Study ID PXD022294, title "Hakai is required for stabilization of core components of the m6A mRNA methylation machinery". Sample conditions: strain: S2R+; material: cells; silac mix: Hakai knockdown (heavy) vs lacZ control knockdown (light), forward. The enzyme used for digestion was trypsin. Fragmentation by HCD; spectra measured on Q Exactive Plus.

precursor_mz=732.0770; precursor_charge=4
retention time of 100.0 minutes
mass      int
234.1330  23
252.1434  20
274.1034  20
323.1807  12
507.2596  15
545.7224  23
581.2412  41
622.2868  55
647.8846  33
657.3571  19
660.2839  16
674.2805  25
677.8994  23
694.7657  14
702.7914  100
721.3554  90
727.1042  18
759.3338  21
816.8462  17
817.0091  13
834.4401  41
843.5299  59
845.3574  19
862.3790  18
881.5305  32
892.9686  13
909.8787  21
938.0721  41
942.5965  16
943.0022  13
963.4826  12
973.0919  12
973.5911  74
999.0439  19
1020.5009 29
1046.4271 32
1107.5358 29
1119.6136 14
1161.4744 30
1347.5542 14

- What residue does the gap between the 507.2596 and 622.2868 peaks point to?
  Spacing 115.0272 -> aspartate (D), residue mass 115.0269.

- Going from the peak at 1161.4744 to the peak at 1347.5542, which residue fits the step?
  Here the gap is 186.0798, a match for tryptophan (W) with its residue mass of 186.0793.

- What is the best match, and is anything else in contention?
  HASHTGDGVC(+125.05)AWGIDGESGEIVDM(+15.99)NVK (confident, 99%)

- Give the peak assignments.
  507.2596: y4
622.2868: y5
721.3554: y6
834.4401: y7
963.4826: y8
1020.5009: y9
1107.5358: y10
862.3790: b9
545.7224: b10^2+
1161.4744: b11
581.2412: b11^2+
1347.5542: b12
674.2805: b12^2+
702.7914: b13^2+
759.3338: b14^2+
816.8462: b15^2+
845.3574: b16^2+
909.8787: b17^2+
1046.4271: b20^2+
657.3571: y6-CH4SO
274.1034: int TGD

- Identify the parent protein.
  T-complex protein 1 subunit gamma (CCT3, P48605), residues 466 to 492.

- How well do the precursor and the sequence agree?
  The error is +2.9 ppm, given a calculated m/z of 732.0749.